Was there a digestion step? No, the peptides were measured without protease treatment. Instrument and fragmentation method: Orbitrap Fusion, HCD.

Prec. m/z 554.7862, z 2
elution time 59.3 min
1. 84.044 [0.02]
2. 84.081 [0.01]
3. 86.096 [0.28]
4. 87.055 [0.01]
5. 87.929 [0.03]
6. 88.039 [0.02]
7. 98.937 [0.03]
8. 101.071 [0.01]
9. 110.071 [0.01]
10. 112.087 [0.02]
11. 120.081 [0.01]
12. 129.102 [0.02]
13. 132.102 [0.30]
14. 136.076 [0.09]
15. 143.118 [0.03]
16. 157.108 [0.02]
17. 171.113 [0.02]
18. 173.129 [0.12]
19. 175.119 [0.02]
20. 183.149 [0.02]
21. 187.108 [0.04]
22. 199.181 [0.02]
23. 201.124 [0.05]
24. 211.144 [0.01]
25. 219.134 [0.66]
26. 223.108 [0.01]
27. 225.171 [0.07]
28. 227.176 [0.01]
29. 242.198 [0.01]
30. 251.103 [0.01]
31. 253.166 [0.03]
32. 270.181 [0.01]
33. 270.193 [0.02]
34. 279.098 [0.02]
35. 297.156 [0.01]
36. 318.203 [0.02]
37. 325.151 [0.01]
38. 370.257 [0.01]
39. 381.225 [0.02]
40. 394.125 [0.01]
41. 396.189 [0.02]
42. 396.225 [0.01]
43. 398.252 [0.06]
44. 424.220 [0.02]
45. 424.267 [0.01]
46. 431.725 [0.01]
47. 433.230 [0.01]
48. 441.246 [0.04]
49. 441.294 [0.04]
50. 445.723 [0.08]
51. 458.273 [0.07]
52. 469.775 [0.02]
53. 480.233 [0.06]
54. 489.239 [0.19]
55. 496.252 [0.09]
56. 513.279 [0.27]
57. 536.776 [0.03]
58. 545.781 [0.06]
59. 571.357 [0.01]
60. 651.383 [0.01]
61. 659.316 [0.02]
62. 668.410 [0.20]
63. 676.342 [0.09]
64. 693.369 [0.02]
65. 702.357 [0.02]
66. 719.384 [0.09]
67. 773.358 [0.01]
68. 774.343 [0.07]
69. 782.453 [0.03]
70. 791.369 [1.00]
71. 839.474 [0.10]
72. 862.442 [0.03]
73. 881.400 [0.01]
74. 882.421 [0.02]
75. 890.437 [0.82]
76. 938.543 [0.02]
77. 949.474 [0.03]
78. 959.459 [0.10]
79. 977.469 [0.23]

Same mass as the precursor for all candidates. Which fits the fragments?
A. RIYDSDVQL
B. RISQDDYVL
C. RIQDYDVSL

Answer: C
b and y ions matched in the spectrum: 4 for A, 4 for B and 14 for C.

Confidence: very strong, 99%
Annotated peaks: 84.044 -> Imm-Q-NH3; 86.096 -> Imm-L/I; 88.039 -> Imm-D; 101.071 -> Imm-Q; 112.087 -> Imm-R-NH3; 132.102 -> y1; 136.076 -> Imm-Y; 187.108 -> internal VS; 201.124 -> y2-H2O; 219.134 -> y2; 242.198 -> a2; 251.103 -> internal DY-CO; 253.166 -> b2-NH3; 270.193 -> b2; 279.098 -> internal DY; 318.203 -> y3; 370.257 -> a3; 381.225 -> b3-NH3; 394.125 -> internal DYD; 396.189 -> b6²⁺; 398.252 -> b3; 433.230 -> y4; 445.723 -> b7²⁺; 480.233 -> b8-H2O²⁺; 489.239 -> b8²⁺; 496.252 -> b4-NH3; 513.279 -> b4; 545.781 -> precursor-H2O²⁺; 659.316 -> b5-NH3; 676.342 -> b5; 773.358 -> b6-H2O; 774.343 -> b6-NH3; 791.369 -> b6; 862.442 -> a7; 890.437 -> b7; 949.474 -> a8; 959.459 -> b8-H2O; 977.469 -> b8
Another precursor seems to contribute: GLVGNPLPSVR, charge 2, m/z 554.83; its peaks: 171.113 -> b2; 175.119 -> y1; 270.181 -> b3; 441.246 -> b5; 458.273 -> y4; 571.357 -> y5; 651.383 -> b7; 668.410 -> y6; 782.453 -> y7; 839.474 -> y8; 938.543 -> y9